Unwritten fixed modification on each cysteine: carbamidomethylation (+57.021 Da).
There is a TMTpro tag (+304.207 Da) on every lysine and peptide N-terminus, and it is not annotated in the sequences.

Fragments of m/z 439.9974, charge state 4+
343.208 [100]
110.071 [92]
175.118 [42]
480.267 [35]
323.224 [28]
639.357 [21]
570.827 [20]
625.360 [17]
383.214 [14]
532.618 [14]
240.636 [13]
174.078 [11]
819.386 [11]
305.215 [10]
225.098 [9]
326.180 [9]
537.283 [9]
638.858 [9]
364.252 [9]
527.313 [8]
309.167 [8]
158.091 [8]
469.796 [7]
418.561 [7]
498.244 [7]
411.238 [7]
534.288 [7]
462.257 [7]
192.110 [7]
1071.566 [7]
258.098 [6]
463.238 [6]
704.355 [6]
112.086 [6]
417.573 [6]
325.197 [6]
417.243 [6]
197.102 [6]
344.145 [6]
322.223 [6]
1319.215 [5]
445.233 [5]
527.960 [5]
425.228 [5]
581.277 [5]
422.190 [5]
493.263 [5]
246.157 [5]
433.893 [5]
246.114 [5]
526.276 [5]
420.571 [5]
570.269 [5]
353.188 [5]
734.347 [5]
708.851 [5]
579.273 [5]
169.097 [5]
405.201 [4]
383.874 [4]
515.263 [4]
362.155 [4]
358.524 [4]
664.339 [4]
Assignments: y(1) +R = 175.12, y(2) +A = 246.16, y(3) +P = 343.21, y(4) +H = 480.27, y(4)²⁺ = 240.64, y(5)²⁺ +H = 309.17, y(6) +S = 704.36, y(7) +D = 819.39, b(4)²⁺ = 469.80, b(5)²⁺ +D = 527.31, b(6)²⁺ +S = 570.83, b(7)²⁺ +H = 639.36, y(1)-NH3 = 158.09, y(3)-H2O = 325.20, y(3)-NH3 = 326.18, y(4)-H2O = 462.26, y(4)-NH3 = 463.24, int. PA = 169.10, int. SH-CO = 197.10, int. SH = 225.10, int. SHH-H2O = 344.15, int. SHH = 362.16, Imm-H = 110.07, Imm-R-NH3 = 112.09, tag ion = 305.22
Top hit: GSGKDSHHPAR, 0.99
Mods: only the fixed ones | Intensity explained: 62% | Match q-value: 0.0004 | Source protein: Myelin basic protein (MBP, P02686) | Location: 189-199 | Species: Homo sapiens | Stretches of unproven order: G1-K4

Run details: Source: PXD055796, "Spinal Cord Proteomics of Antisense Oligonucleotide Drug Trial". Sample species: Homo sapiens. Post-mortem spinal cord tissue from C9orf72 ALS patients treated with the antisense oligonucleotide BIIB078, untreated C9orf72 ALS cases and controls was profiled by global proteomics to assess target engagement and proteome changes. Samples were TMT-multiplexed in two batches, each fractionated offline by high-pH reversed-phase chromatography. Conditions of this sample: run type: fraction series; material: spinal cord tissue; extract: high-pH reversed-phase peptide fraction; fraction: 05. The digest was prepared with trypsin. Fragmentation was carried out by HCD, with Orbitrap Astral as the instrument.